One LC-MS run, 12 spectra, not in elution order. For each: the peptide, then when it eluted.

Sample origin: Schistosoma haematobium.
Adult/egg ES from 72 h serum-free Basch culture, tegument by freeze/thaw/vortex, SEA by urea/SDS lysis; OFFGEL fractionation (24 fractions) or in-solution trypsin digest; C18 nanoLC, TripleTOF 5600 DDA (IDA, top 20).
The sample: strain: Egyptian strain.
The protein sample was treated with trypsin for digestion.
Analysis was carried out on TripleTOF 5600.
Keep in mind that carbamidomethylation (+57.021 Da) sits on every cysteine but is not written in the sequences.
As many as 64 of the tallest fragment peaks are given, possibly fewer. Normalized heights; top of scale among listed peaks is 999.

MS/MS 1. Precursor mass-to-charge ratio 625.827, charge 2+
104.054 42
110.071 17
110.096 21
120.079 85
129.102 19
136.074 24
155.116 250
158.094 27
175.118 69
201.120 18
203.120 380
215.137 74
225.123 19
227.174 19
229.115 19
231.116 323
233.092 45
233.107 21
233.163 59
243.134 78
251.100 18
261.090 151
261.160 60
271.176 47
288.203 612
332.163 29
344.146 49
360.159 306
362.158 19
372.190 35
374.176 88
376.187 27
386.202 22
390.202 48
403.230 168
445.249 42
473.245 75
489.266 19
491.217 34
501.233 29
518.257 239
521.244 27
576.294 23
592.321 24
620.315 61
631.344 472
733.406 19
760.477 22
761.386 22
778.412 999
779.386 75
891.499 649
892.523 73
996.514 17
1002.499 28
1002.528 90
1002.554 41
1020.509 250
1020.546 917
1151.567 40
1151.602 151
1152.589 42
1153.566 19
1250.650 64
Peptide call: VMELFIDDLR
Confidence in the match: near certain, 99%
Labelled peaks: 104.054 (imm. M) | 120.079 (imm. F) | 158.094 (y1-NH3) | 175.118 (y1) | 203.120 (a2) | 215.137 (int. EL-CO) | 225.123 (int. EL-H2O) | 231.116 (b2) | 233.163 (int. LF-CO) | 243.134 (int. EL) | 261.090 (int. ME) | 261.160 (int. LF) | 271.176 (y2-NH3) | 288.203 (y2) | 332.163 (a3) | 344.146 (int. IDD) | 360.159 (b3) | 372.190 (int. ELF-H2O) | 374.176 (int. MEL) | 376.187 (int. FID) | 386.202 (y3-NH3) | 390.202 (int. ELF) | 403.230 (y3) | 445.249 (a4) | 473.245 (b4) | 491.217 (int. FIDD) | 501.233 (y4-NH3) | 518.257 (y4) | 521.244 (int. MELF) | 576.294 (y9²⁺) | 592.321 (a5) | 620.315 (b5) | 631.344 (y5) | 733.406 (b6) | 761.386 (y6-NH3) | 778.412 (y6) | 891.499 (y7) | 1002.528 (y8-H2O) | 1020.546 (y8) | 1151.567 (y9) | 1250.650 (p)
Retention time: 40.8 min

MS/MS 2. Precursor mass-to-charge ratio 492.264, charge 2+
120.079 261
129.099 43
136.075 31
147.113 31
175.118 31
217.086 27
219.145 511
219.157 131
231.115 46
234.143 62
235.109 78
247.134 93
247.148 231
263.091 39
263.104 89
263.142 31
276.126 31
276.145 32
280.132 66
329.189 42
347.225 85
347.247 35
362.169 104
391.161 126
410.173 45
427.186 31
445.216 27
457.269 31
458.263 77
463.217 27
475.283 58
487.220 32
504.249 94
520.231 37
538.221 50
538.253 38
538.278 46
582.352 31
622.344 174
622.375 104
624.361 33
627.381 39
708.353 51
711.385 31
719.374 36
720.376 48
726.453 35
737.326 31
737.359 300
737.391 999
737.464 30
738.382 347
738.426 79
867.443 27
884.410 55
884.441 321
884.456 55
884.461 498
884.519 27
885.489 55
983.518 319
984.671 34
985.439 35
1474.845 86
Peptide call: VFDFQLSK
Confidence in the match: near certain, 99%
Labelled peaks: 120.079 (imm. F) | 147.113 (y1) | 219.145 (a2) | 234.143 (y2) | 247.148 (b2) | 347.225 (y3) | 362.169 (b3) | 391.161 (int. DFQ) | 457.269 (y4-H2O) | 458.263 (y4-NH3) | 475.283 (y4) | 622.344 (y5) | 719.374 (y6-H2O) | 737.391 (y6) | 884.456 (y7) | 983.518 (p)
Retention time: 32.1 min

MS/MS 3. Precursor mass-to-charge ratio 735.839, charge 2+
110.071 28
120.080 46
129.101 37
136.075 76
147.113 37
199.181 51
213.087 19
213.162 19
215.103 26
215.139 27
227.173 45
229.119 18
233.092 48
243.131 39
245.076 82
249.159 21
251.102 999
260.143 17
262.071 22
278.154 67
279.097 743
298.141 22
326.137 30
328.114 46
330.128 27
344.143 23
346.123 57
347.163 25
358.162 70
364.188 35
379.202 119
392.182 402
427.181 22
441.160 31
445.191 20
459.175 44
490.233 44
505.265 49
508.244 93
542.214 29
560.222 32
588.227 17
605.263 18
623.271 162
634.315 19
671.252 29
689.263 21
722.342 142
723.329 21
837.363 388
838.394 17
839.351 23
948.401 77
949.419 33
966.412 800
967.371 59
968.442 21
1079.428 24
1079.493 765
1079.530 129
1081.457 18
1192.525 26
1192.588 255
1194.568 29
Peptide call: DYLLEDVDETMK
Confidence in the match: near certain, 99%
Labelled peaks: 129.101 (y1-H2O) | 136.075 (imm. Y) | 147.113 (y1) | 199.181 (int. LL-CO) | 215.103 (int. DV) | 227.173 (int. LL) | 245.076 (int. ED) | 251.102 (a2) | 260.143 (y2-H2O) | 278.154 (y2) | 279.097 (b2) | 326.137 (int. EDV-H2O) | 328.114 (int. DET-H2O) | 330.128 (int. DVD) | 344.143 (int. EDV) | 346.123 (int. DET) | 358.162 (int. LED) | 364.188 (a3) | 379.202 (y3) | 392.182 (b3) | 445.191 (int. VDET) | 459.175 (int. EDVD) | 490.233 (y4-H2O) | 505.265 (b4) | 508.244 (y4) | 605.263 (y5-H2O) | 623.271 (y5) | 634.315 (b5) | 722.342 (y6) | 837.363 (y7) | 948.401 (y8-H2O) | 966.412 (y8) | 1079.493 (y9) | 1192.588 (y10)
Retention time: 37.1 min

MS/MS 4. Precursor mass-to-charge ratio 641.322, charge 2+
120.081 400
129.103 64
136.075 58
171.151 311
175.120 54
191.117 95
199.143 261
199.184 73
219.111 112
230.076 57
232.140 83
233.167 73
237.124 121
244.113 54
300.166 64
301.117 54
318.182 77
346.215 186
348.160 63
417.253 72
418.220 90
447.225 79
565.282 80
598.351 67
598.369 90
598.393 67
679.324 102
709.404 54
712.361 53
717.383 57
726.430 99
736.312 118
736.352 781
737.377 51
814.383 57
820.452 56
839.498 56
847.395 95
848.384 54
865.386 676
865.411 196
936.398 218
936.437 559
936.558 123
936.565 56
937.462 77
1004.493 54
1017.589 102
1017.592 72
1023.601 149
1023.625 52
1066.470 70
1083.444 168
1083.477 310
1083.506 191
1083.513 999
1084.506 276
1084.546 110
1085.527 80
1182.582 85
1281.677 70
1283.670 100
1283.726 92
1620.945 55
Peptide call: VVFAEGNFWGR
Confidence in the match: near certain, 99%
Labelled peaks: 120.081 (imm. F) | 171.151 (a2) | 175.120 (y1) | 191.117 (int. FA-CO) | 199.143 (b2) | 219.111 (int. FA) | 232.140 (y2) | 318.182 (int. VFA) | 346.215 (b3) | 417.253 (b4) | 418.220 (y3) | 447.225 (int. VFAE) | 565.282 (y4) | 679.324 (y5) | 736.352 (y6) | 847.395 (b8-NH3) | 848.384 (y7-NH3) | 865.386 (y7) | 936.437 (y8) | 1066.470 (y9-NH3) | 1083.506 (y9) | 1182.582 (y10)
Retention time: 35.5 min

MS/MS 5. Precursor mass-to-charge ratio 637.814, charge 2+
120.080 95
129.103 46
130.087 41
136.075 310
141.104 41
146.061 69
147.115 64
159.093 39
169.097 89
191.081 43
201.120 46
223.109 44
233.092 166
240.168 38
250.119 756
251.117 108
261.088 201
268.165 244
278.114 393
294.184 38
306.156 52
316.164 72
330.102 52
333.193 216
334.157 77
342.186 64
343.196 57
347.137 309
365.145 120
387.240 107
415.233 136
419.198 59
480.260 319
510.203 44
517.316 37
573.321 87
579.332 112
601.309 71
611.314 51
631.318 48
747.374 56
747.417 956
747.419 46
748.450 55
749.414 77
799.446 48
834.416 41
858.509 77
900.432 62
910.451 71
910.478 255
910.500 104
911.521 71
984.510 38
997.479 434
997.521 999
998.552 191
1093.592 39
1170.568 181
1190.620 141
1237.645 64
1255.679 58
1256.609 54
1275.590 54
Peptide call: NYSYPAVFWK
Confidence in the match: near certain, 99%
Labelled peaks: 120.080 (imm. F) | 129.103 (y1-H2O) | 130.087 (y1-NH3) | 136.075 (imm. Y) | 147.115 (y1) | 159.093 (imm. W) | 169.097 (int. PA) | 250.119 (a2) | 261.088 (b2-NH3) | 268.165 (int. PAV) | 278.114 (b2) | 316.164 (y2-NH3) | 333.193 (y2) | 334.157 (int. FW) | 347.137 (b3-H2O) | 365.145 (b3) | 415.233 (int. PAVF) | 480.260 (y3) | 510.203 (b4-H2O) | 579.332 (y4) | 747.419 (y6) | 910.478 (y7) | 997.521 (y8)
Retention time: 35.6 min

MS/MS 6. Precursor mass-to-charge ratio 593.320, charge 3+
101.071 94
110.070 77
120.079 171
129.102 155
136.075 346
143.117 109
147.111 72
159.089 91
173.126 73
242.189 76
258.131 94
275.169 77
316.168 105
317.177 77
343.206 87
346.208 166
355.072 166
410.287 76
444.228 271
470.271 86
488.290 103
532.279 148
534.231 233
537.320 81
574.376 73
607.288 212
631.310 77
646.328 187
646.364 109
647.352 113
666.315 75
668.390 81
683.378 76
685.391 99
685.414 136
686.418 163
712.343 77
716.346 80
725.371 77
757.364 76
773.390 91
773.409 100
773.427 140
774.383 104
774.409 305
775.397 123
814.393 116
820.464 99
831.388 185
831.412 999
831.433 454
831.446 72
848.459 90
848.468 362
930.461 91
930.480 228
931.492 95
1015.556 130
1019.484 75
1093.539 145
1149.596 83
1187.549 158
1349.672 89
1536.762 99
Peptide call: KIPAFQYVGQNWAGAK
Confidence in the match: near certain, 99%
Labelled peaks: 101.071 (imm. Q) | 120.079 (imm. F) | 129.102 (y1-H2O) | 136.075 (imm. Y) | 147.111 (y1) | 159.089 (imm. W) | 242.189 (b2) | 258.131 (y5-NH3²⁺) | 275.169 (y3) | 316.168 (int. PAF) | 343.206 (b6²⁺) | 346.208 (y4) | 532.279 (y5) | 607.288 (int. PAFQY) | 646.328 (y6) | 685.414 (b6) | 757.364 (y7-NH3) | 774.383 (y7) | 814.393 (y8-NH3) | 831.412 (y8) | 831.446 (b7-NH3) | 848.468 (b7) | 930.480 (y9) | 931.492 (y9 iso1) | 1093.539 (y10) | 1536.762 (y14)
Retention time: 32.2 min

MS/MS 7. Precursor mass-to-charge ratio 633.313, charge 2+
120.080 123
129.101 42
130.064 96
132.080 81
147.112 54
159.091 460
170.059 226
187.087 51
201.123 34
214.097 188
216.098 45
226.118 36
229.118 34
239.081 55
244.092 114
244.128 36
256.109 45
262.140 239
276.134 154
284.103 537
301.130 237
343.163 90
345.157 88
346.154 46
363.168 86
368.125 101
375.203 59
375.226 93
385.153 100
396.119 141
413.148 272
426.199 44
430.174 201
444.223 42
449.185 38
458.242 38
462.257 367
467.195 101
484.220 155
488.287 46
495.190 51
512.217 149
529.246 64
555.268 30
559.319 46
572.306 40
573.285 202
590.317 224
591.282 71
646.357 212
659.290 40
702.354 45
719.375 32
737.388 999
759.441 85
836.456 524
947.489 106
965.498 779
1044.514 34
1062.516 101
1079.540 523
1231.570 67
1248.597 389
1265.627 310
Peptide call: WNEVFQSIDK
Confidence in the match: near certain, 99%
Labelled peaks: 120.080 (imm. F) | 129.101 (y1-H2O) | 147.112 (y1) | 159.091 (imm. W) | 201.123 (int. SI) | 216.098 (int. QS) | 229.118 (int. EV) | 244.092 (int. NE) | 244.128 (y2-H2O) | 262.140 (y2) | 276.134 (int. FQ) | 284.103 (b2-NH3) | 301.130 (b2) | 343.163 (int. NEV) | 345.157 (int. FQS-H2O) | 363.168 (int. FQS) | 375.203 (int. VFQ) | 375.226 (y3) | 413.148 (b3-NH3) | 430.174 (b3) | 462.257 (y4) | 512.217 (b4-NH3) | 529.246 (b4) | 572.306 (y5-H2O) | 573.285 (y5-NH3) | 590.317 (y5) | 659.290 (b5-NH3) | 719.375 (y6-H2O) | 737.388 (y6) | 836.456 (y7) | 947.489 (y8-H2O) | 965.498 (y8) | 1062.516 (y9-NH3) | 1079.540 (y9) | 1265.627 (p)
Retention time: 31.4 min

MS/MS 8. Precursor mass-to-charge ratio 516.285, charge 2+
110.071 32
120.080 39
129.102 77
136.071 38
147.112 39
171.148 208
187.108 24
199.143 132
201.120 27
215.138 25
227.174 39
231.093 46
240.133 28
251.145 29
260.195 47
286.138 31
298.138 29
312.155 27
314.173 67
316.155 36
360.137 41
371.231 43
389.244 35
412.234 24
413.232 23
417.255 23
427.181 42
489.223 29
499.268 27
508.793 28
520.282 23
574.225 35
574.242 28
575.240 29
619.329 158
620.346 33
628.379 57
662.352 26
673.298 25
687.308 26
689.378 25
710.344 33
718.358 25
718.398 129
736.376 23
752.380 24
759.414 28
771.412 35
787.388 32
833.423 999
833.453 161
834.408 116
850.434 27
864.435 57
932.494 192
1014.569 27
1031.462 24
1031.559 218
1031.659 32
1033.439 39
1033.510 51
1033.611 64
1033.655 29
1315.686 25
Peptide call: VVDVTEELK
Confidence in the match: near certain, 99%
Labelled peaks: 129.102 (y1-H2O) | 147.112 (y1) | 171.148 (a2) | 199.143 (b2) | 260.195 (y2) | 314.173 (b3) | 360.137 (int. TEE) | 371.231 (y3-H2O) | 389.244 (y3) | 413.232 (b4) | 619.329 (y5) | 718.398 (y6) | 833.423 (y7) | 932.494 (y8) | 1031.559 (p)
Retention time: 26.6 min

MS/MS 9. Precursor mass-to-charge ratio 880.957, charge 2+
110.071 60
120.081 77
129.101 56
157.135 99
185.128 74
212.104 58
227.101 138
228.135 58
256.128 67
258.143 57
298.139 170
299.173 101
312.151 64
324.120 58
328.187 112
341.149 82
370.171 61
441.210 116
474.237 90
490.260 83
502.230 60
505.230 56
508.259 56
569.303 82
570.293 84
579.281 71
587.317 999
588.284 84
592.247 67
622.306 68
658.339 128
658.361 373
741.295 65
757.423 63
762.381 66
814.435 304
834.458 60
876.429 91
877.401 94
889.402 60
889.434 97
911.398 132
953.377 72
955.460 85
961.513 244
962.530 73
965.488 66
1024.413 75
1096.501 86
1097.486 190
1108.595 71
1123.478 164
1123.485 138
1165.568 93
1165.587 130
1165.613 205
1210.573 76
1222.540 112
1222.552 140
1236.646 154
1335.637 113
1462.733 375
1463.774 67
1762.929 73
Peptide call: AINPEAGFFGVAPGTNAK
Confidence in the match: near certain, 99%
Labelled peaks: 120.081 (imm. F) | 129.101 (y1-H2O) | 157.135 (a2) | 185.128 (b2) | 212.104 (int. NP) | 227.101 (int. PE) | 228.135 (int. IN) | 256.128 (int. PGT) | 298.139 (int. PEA) | 299.173 (b3) | 341.149 (int. NPE) | 370.171 (int. PGTN) | 441.210 (int. PGTNA) | 490.260 (y5) | 502.230 (int. PEAGF) | 569.303 (y6-H2O) | 570.293 (y6-NH3) | 579.281 (b6-NH3) | 587.317 (y6) | 658.361 (y7) | 757.423 (y8) | 814.435 (y9) | 961.513 (y10) | 1108.595 (y11) | 1165.613 (y12) | 1236.646 (y13) | 1462.733 (y15)
Retention time: 35.1 min

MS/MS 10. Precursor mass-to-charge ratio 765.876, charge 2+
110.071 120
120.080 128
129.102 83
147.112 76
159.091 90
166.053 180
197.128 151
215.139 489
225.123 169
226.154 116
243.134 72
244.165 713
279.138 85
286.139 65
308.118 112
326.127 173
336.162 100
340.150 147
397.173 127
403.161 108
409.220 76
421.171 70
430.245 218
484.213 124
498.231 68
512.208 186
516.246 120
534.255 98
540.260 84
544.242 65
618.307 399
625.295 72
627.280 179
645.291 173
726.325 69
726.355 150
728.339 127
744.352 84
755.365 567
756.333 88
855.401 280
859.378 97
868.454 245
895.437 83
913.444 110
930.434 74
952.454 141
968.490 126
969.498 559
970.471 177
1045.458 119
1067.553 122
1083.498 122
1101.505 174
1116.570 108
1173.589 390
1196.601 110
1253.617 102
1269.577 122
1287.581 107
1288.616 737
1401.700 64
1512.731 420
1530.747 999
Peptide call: ELDGFTIHGMWPK
Confidence in the match: near certain, 99%
Labelled peaks: 110.071 (imm. H) | 120.080 (imm. F) | 129.102 (y1-H2O) | 147.112 (y1) | 159.091 (imm. W) | 215.139 (a2) | 225.123 (b2-H2O) | 226.154 (y2-H2O) | 243.134 (b2) | 244.165 (y2) | 286.139 (int. LDG) | 326.127 (int. HGM) | 340.150 (b3-H2O) | 397.173 (b4-H2O) | 409.220 (int. TIHG) | 421.171 (int. DGFT) | 430.245 (y3) | 512.208 (int. HGMW) | 544.242 (b5-H2O) | 618.307 (y5) | 645.291 (b6-H2O) | 755.365 (y6) | 868.454 (y7) | 895.437 (b8-H2O) | 913.444 (b8) | 952.454 (b9-H2O) | 969.498 (y8) | 970.471 (b9) | 1083.498 (b10-H2O) | 1101.505 (b10) | 1116.570 (y9) | 1173.589 (y10) | 1269.577 (b11-H2O) | 1287.581 (b11) | 1288.616 (y11) | 1401.700 (y12) | 1530.747 (p)
Retention time: 36.0 min

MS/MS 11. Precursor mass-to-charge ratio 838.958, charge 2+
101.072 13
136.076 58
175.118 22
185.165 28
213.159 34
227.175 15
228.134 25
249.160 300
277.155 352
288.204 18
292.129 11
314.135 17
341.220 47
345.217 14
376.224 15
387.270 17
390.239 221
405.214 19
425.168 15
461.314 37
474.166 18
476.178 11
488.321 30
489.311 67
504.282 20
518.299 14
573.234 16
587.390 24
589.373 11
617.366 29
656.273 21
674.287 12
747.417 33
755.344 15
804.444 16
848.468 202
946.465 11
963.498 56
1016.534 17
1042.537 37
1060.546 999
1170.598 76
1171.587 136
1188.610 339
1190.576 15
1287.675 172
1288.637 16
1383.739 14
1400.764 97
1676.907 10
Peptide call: YILVQPDTCVTVIR
Confidence in the match: near certain, 99%
Labelled peaks: 101.072 (imm. Q) | 136.076 (imm. Y) | 175.118 (y1) | 185.165 (int. LV-CO) | 213.159 (int. LV) | 227.175 (int. IL) | 228.134 (int. VQ) | 249.160 (a2) | 277.155 (b2) | 288.204 (y2) | 314.135 (int. PDT) | 341.220 (int. LVQ) | 387.270 (y3) | 390.239 (b3) | 461.314 (a4) | 474.166 (int. PDTC) | 488.321 (y4) | 489.311 (b4) | 573.234 (int. PDTCV) | 587.390 (y5) | 589.373 (a5) | 617.366 (b5) | 674.287 (int. PDTCVT) | 747.417 (y6) | 848.468 (y7) | 946.465 (y8-NH3) | 963.498 (y8) | 1042.537 (y9-H2O) | 1060.546 (y9) | 1170.598 (y10-H2O) | 1171.587 (b10-H2O) | 1188.610 (y10) | 1287.675 (y11) | 1383.739 (y12-NH3) | 1400.764 (y12) | 1676.907 (p)
Retention time: 35.4 min

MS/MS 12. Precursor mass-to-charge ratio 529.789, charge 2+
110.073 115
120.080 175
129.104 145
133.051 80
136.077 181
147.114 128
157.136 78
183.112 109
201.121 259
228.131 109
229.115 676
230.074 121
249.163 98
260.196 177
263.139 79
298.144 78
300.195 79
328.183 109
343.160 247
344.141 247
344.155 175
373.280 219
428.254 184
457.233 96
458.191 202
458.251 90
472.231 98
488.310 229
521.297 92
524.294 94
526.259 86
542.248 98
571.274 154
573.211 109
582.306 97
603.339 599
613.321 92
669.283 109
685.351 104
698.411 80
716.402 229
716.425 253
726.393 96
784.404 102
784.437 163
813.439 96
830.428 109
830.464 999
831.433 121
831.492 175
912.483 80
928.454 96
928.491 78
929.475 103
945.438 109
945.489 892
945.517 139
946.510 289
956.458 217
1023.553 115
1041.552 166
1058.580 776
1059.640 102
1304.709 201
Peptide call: LDNIDDLLK
Confidence in the match: near certain, 99%
Labelled peaks: 129.104 (y1-H2O) | 147.114 (y1) | 201.121 (a2) | 229.115 (b2) | 260.196 (y2) | 343.160 (b3) | 373.280 (y3) | 457.233 (int. IDDL) | 458.191 (int. DNID) | 488.310 (y4) | 571.274 (b5) | 603.339 (y5) | 669.283 (b6-NH3) | 698.411 (y6-H2O) | 716.425 (y6) | 813.439 (y7-NH3) | 830.464 (y7) | 912.483 (b8) | 928.454 (y8-NH3) | 945.489 (y8) | 1058.580 (p)
Retention time: 34.6 min